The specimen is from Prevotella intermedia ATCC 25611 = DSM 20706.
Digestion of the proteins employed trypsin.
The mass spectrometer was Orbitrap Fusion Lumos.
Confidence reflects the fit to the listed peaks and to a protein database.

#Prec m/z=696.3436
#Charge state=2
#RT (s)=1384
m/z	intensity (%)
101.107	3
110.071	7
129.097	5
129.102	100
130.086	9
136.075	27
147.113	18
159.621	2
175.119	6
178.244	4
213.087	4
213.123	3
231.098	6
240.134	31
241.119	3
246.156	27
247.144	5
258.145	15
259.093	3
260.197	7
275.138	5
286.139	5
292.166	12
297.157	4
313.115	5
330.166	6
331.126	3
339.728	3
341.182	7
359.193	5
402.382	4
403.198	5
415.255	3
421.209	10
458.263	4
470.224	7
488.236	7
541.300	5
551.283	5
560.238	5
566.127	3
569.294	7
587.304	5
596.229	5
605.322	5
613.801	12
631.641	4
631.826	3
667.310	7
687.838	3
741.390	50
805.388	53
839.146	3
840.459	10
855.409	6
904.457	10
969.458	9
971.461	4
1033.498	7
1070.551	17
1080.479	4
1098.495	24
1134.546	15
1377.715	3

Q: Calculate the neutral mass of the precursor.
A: 1390.673 Da, which is the difference m/z − 1.00728 multiplied by 2.

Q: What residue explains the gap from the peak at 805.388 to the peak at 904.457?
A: Subtraction gives 99.069, which matches the residue mass of valine (V) (99.068).

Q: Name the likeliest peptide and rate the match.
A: EKTEVPTM[Oxidation]VDAR - secure, 99%

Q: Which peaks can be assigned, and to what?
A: 175.119 = y1; 246.156 = y2; 805.388 = y7; 403.198 = y7^2; 904.457 = y8; 1033.498 = y9; 1134.546 = y10; 631.826 = y11^2; 258.145 = b2; 359.193 = b3; 488.236 = b4; 587.304 = b5; 741.390 = y7-CH4SO; 840.459 = y8-CH4SO; 1070.551 = y10-CH4SO; 240.134 = b2-H2O; 241.119 = b2-NH3; 341.182 = b3-H2O; 470.224 = b4-H2O; 569.294 = b5-H2O; 687.838 = precursor-NH3^2; 286.139 = internal VDA; 330.166 = internal TEV; 458.263 = internal KTEV; 560.238 = internal PTM[Oxidation]VD; 101.107 = K immonium
Another precursor seems to contribute: YKENSYSEEIK [z=2] - 147.113 = y1; 260.197 = y2; 292.166 = b2; 421.209 = b3; 855.409 = y7; 969.458 = y8; 1098.495 = y9